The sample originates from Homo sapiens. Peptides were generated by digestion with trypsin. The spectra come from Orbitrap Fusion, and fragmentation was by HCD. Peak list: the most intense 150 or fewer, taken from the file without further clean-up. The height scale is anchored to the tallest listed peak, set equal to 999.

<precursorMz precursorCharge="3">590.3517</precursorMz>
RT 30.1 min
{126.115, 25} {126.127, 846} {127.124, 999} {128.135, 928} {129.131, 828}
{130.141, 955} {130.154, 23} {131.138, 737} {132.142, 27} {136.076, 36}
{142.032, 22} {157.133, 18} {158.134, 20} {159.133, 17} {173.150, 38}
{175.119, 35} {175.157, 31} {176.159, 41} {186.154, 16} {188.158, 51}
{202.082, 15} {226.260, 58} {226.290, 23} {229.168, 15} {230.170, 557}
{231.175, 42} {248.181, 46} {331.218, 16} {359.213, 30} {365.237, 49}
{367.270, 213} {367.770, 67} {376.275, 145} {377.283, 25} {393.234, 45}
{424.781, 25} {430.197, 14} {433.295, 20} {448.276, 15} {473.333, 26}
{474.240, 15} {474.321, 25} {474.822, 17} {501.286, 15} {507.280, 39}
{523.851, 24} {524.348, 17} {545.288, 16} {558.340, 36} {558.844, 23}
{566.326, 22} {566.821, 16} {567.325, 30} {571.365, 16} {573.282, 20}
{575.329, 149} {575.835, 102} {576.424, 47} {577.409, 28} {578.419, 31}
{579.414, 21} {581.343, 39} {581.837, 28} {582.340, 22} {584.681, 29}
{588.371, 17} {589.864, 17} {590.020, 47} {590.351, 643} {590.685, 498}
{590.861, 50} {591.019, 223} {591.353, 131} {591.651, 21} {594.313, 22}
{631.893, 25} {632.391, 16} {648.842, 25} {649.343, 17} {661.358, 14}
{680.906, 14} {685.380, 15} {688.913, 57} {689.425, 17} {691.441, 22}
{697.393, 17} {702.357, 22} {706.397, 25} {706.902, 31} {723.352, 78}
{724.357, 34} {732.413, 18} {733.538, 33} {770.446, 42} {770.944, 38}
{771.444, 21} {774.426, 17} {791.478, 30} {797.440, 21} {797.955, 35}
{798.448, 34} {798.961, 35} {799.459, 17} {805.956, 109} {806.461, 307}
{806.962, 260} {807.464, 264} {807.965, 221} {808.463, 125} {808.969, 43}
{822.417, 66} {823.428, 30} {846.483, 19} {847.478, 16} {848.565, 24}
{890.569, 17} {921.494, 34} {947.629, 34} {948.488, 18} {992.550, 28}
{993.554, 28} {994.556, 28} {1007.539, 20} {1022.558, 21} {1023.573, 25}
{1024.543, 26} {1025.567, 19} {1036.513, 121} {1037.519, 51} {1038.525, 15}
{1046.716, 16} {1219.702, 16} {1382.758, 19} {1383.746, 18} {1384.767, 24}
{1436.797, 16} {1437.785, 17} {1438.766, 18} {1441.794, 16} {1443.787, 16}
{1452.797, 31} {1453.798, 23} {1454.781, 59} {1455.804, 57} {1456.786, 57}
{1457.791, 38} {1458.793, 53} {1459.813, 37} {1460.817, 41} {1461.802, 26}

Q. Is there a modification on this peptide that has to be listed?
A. Yes. Modification(s): a TMT 6/10/11-plex tag on the N-terminus, a TMT 6/10/11-plex tag on K8 and a TMT 6/10/11-plex tag on K9.

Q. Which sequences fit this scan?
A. (+229.16)-YNSEVVDK(+229.16)K(+229.16)
How sure: 99%
Could also be: none close

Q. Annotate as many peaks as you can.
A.
m/z 376.28: y1 +K(+229.16)
m/z 733.54: y2 +K(+229.16)
m/z 367.27: y2^2+
m/z 848.57: y3 +D
m/z 424.78: y3^2+
m/z 947.63: y4 +V
m/z 474.32: y4^2+
m/z 1046.72: y5 +V
m/z 523.85: y5^2+
m/z 588.37: y6^2+ +E
m/z 631.89: y7^2+ +S
m/z 688.91: y8^2+ +N
m/z 393.23: b1 +(+229.16)-Y
m/z 507.28: b2 +N
m/z 594.31: b3 +S
m/z 723.35: b4 +E
m/z 822.42: b5 +V
m/z 921.49: b6 +V
m/z 1036.51: b7 +D
m/z 697.39: b8^2+ +K(+229.16)
m/z 365.24: a1
m/z 566.33: a3
m/z 584.68: precursor-NH3^3+
m/z 590.35: precursor^3+
m/z 430.20: internal NSEV
m/z 136.08: imm Y
m/z 230.17: intact tag
m/z 126.12: reporter
m/z 126.13: reporter
m/z 127.12: reporter
m/z 128.14: reporter
m/z 129.13: reporter
m/z 130.14: reporter
m/z 131.14: reporter
m/z 132.14: reporter 13C
m/z 231.18: intact tag 13C
m/z 367.77: y2^2+ 13C
m/z 377.28: y1 13C
m/z 474.82: y4^2+ 13C
m/z 590.69: precursor^3+ 13C
m/z 591.02: precursor^3+ 13C2
m/z 591.35: precursor^3+ 13C3
m/z 632.39: y7^2+ 13C
m/z 724.36: b4 13C
m/z 823.43: b5 13C
m/z 1037.52: b7 13C
m/z 1038.53: b7 13C2

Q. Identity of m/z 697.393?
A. Ion b8^2+ is the peak at m/z 697.393: the first 8 residues (YNSEVVDK), charge 2+.

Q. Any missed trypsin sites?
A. Missed cleavage count: 1; located after K8.